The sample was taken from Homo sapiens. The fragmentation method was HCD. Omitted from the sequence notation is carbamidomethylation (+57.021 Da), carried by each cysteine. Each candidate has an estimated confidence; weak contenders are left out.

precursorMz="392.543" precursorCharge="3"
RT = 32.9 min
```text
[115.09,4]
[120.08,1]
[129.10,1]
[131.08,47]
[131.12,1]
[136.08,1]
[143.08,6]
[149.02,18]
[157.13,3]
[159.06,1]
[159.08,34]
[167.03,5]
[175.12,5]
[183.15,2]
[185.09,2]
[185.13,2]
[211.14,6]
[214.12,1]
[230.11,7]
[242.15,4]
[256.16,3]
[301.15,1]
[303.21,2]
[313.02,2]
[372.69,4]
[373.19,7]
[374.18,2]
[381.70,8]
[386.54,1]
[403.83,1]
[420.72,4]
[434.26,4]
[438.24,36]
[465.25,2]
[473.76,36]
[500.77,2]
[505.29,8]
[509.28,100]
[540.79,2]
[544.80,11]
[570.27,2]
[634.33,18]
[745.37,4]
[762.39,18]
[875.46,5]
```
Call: SAAALQEAMKR
Assignment confidence: almost certain
Modified residues: none; Molecular formula: C48H86N16O16S; Protein: F-BAR domain only protein 1 (FCHO1, O14526); Organism: Homo sapiens; Measured neutral mass: 1174.607 Da
Fragment matches: 115.09 [int AA-CO], 131.08 [a2], 143.08 [int AA], 157.13 [int AL-CO], 159.08 [b2], 175.12 [y1], 185.13 [int AL], 214.12 [int AAA], 230.11 [b3], 242.15 [int LQ], 256.16 [int AAL], 301.15 [b4], 303.21 [y2], 372.69 [y6-H2O^2], 373.19 [y6-NH3^2], 381.70 [y6^2], 386.54 [precursor-H2O^3], 434.26 [y3], 438.24 [y7^2], 465.25 [y8-NH3^2], 473.76 [y8^2], 500.77 [y9-NH3^2], 505.29 [y4], 509.28 [y9^2], 544.80 [y10^2], 634.33 [y5], 745.37 [y6-NH3], 762.39 [y6]